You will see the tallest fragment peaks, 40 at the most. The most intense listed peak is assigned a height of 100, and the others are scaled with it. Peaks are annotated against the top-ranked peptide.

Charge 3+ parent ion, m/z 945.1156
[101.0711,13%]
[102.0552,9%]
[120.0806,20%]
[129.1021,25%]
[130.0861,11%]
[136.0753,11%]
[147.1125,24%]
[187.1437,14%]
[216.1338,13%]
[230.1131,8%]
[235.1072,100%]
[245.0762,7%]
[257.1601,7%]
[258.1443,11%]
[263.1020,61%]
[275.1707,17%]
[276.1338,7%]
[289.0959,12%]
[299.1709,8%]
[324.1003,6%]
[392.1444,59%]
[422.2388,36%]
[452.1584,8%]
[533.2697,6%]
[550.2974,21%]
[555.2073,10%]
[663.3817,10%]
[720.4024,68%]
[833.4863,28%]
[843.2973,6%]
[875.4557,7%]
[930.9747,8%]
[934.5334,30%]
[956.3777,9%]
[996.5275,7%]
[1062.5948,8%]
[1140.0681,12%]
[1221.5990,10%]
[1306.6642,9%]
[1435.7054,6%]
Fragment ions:
- 147.1125: y1
- 275.1707: y2
- 422.2388: y3
- 550.2974: y4
- 663.3817: y5
- 720.4024: y6
- 833.4863: y7
- 934.5334: y8
- 1062.5948: y9
- 1306.6642: y11
- 1435.7054: y12
- 875.4557: y15^2
- 1140.0681: y19^2
- 1221.5990: y20^2
- 263.1020: b2
- 392.1444: b3
- 555.2073: b4
- 843.2973: b6
- 956.3777: b7
- 129.1021: y1-18
- 130.0861: y1-17
- 257.1601: y2-18
- 258.1443: y2-17
- 533.2697: y4-17
- 930.9747: y16-17^2
- 235.1072: a2
- 216.1338: SK internal
- 230.1131: QT internal
- 245.0762: ED internal
- 276.1338: QF internal
- 289.0959: C[+57.0215]Q internal
- 299.1709: GLQ internal
- 324.1003: YC[+57.0215] internal
- 452.1584: YC[+57.0215]Q internal
- 101.0711: Imm-Q
- 102.0552: Imm-E
- 120.0806: Imm-F
- 136.0753: Imm-Y
Possible sequences:
- DFEYC[+57.0215]QLQSKVEDEQTLGLQFQK | 99%
Modified residues: carbamidomethylation on C5 | Calculated mass: 2832.3276 Da | Mass error: -0.9 ppm | Intensity explained: 97% | Source protein: Myosin-3 (MYH3, P11055)

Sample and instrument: The sample analysed here came from Homo sapiens. Conditions of this sample: method: strong cation exchange fractionation; extract: strong cation exchange peptide fraction; fraction: SCX fraction 4. Proteins were cut into peptides with trypsin. Fragmentation technique: HCD.